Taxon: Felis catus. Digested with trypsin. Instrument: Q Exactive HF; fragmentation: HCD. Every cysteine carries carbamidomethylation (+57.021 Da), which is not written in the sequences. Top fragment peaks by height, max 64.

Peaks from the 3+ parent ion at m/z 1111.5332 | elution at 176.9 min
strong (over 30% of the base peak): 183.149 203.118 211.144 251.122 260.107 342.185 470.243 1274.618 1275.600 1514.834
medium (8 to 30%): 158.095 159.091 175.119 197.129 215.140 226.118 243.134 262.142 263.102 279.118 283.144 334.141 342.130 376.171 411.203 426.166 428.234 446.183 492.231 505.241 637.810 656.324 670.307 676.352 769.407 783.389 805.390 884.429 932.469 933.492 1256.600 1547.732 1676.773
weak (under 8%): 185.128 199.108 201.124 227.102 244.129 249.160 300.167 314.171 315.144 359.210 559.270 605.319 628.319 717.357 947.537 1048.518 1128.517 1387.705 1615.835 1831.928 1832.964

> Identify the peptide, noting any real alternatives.
* FMPIMQWLYFDALECLPEDKEALTEDK	confident, 99%

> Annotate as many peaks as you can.
imm. W 159.091
y2-H2O 244.129
a2 251.122
y2 262.142
b2 279.118
ALE internal 314.171
FDA internal 334.141
PED internal 342.130
MPI internal 342.185
b3 376.171
YFD internal 426.166
QWL internal 428.234
PIMQ internal 470.243
y4 492.231
IMQW internal 559.270
y5 605.319
y11^2 637.810
PIMQW internal 656.324
PEDKEA internal 670.307
y6 676.352
PIMQWL internal 769.407
y7 805.390
y8 933.492
y9 1048.518
y11-H2O 1256.600
y11 1274.618
y12 1387.705
y13 1547.732
y14 1676.773